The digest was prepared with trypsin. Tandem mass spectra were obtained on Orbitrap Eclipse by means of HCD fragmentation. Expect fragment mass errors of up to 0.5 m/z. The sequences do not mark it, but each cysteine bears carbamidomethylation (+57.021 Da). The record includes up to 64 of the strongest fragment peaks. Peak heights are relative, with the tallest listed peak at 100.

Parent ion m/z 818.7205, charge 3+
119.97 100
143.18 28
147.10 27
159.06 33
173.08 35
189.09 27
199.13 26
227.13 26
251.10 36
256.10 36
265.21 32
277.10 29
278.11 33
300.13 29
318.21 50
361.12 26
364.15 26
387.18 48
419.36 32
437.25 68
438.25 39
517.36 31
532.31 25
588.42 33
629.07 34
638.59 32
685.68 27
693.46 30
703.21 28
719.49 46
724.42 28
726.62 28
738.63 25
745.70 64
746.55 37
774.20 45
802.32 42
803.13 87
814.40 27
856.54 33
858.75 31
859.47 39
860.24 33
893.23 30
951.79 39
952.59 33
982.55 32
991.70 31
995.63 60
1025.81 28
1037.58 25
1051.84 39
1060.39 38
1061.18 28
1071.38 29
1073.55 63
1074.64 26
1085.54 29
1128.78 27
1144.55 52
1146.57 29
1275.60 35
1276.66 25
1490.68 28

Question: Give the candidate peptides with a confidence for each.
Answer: TSFESWIISQMAGCHSSIDVAK - confident, 99%

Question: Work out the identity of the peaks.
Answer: immonium F (119.97); y1 (147.10); immonium W (159.06); b2 (189.09); y3-NH3 (300.13); b3-H2O (318.21); y12^2 (638.59); y13-H2O^2 (693.46); y7 (719.49); y14^2 (745.70); y15^2 (802.32); y8 (856.54); y17^2 (951.79); y18^2 (995.63); y19^2 (1060.39); y10 (1073.55); y10+i (1074.64); y11 (1144.55); y12 (1275.60); y12+i (1276.66); y14 (1490.68)

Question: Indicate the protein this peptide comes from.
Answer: Mitochondrial ribonuclease P catalytic subunit (PRORP, O15091), residues 138 to 159.